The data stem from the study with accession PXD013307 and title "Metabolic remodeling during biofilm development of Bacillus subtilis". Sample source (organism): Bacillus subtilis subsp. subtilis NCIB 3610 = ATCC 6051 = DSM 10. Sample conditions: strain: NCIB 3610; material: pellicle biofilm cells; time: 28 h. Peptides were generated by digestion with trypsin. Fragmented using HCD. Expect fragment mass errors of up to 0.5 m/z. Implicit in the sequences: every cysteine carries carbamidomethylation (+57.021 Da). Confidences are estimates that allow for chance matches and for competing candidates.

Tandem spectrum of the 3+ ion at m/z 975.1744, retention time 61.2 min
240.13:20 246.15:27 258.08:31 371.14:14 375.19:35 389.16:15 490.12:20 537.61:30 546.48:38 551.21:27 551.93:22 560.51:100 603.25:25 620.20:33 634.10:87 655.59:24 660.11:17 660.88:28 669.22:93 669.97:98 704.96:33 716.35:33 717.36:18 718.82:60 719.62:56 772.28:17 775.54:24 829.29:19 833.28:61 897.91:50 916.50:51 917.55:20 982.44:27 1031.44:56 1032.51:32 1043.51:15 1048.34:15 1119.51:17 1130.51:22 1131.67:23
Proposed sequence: EQMVQRPLHFAVIDEVDSILIDEAR (high)
Precursor mass error: +3.6 ppm | Explained intensity: 69% | Bonds covered: 19 of 24 | Protein: Protein translocase subunit SecA (secA, P28366) | Location: 194-218 | Taxon: Bacillus subtilis | Neutral mass: 2922.501 Da | Residues the ladder does not order: E1-Q2, V4-R6, P7-L8, A24-R25
Fragment assignments: y2 +AR at 246.15; y3 +E at 375.19; y4 +D at 490.12; y5 +I at 603.25; y6 +L at 716.35; y8 +SI at 916.50; y9 +D at 1031.44; y10 +V at 1130.51; b2 +EQ at 258.08; b3 +M at 389.16; b6 +VQR at 772.28; b8 +PL at 982.44; b9 +H at 1119.51; b9^2 at 560.51; b10^2 +F at 634.10; b11^2 +A at 669.22; b12^2 +V at 718.82; b13^2 +I at 775.54; b14^2 +D at 833.28; b15^2 +E at 897.91; b18^2 +VDS at 1048.34; b2-H2O at 240.13; b3-H2O at 371.14; y15^2 or y7 at 829.29; y6 13C at 717.36; y8 13C at 917.55; y9 13C at 1032.51